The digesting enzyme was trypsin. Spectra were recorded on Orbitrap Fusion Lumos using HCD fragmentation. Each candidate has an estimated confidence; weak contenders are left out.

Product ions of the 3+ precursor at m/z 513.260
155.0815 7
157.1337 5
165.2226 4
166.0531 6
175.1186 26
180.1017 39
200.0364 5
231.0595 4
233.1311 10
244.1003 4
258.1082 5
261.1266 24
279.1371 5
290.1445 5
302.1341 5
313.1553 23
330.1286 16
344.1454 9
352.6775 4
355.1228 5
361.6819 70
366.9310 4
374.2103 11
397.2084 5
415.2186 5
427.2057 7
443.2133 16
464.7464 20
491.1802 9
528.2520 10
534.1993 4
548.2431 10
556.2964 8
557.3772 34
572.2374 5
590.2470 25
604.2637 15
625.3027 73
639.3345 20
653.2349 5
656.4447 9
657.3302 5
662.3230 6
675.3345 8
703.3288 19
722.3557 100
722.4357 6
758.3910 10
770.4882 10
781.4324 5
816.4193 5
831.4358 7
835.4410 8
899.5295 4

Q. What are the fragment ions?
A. {"175.1186": "y1 +R", "290.1445": "y2 +D", "427.2057": "y3 +H", "528.2520": "y4 +T", "625.3027": "y5 +P", "313.1553": "y5^2", "722.3557": "y6 +P", "361.6819": "y6^2", "835.4410": "y7 +L", "261.1266": "b2 +IM[Oxidation]", "374.2103": "b3 +I", "604.2637": "b5 +N[Deamidated]D", "703.3288": "b6 +V", "816.4193": "b7 +L", "352.6775": "y6-H2O^2", "639.3345": "b6-CH4SO", "233.1311": "a2", "675.3345": "a6", "231.0595": "internal N[Deamidated]D", "330.1286": "internal N[Deamidated]DV", "344.1454": "internal IN[Deamidated]D", "443.2133": "internal IN[Deamidated]DV", "491.1802": "internal M[Oxidation]IN[Deamidated]D", "548.2431": "internal PPTHD"}

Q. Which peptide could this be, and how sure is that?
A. IM[Oxidation]IN[Deamidated]DVLPPTHDR (0.95)

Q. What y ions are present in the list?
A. y1, y2, y3, y4, y5, y6 and y7.

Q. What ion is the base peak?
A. Identity of m/z 722.3557: y6 - the last 6 residues (PPTHDR), charge 1+.

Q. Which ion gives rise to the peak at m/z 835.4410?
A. The signal at m/z 835.4410 is annotated y7: the last 7 residues (LPPTHDR), charge 1+.

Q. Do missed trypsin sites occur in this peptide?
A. It has none.